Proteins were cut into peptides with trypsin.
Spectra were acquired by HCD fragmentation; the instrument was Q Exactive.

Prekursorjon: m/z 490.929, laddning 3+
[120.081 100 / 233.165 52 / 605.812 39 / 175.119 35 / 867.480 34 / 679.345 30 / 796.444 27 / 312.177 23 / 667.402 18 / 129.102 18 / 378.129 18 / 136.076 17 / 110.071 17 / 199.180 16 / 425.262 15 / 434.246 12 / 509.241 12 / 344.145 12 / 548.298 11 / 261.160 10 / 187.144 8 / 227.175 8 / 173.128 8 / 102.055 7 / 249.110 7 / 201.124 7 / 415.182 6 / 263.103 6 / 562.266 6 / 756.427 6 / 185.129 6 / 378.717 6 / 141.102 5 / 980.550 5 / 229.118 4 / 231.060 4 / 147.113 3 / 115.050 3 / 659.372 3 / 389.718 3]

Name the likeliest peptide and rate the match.
- LFDDLAEK(gg)IHR (very high, 99%)

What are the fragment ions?
* 102.055 = Imm-E
* 110.071 = Imm-H
* 120.081 = Imm-F
* 175.119 = y(1)
* 185.129 = internal LA
* 201.124 = internal DL-CO
* 229.118 = internal DL
* 231.060 = internal DD
* 233.165 = a(2)
* 261.160 = b(2)
* 263.103 = internal FD
* 312.177 = y(2)
* 344.145 = internal DDL
* 378.129 = internal FDD
* 389.718 = y(5)-H2O 2+
* 415.182 = internal DDLA
* 425.262 = y(3)
* 434.246 = y(6) 2+
* 548.298 = y(8) 2+
* 605.812 = y(9) 2+
* 667.402 = y(4)
* 679.345 = y(10) 2+
* 796.444 = y(5)
* 867.480 = y(6)

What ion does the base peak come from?
The ion Imm-F accounts for m/z 120.081: the immonium ion of phenylalanine.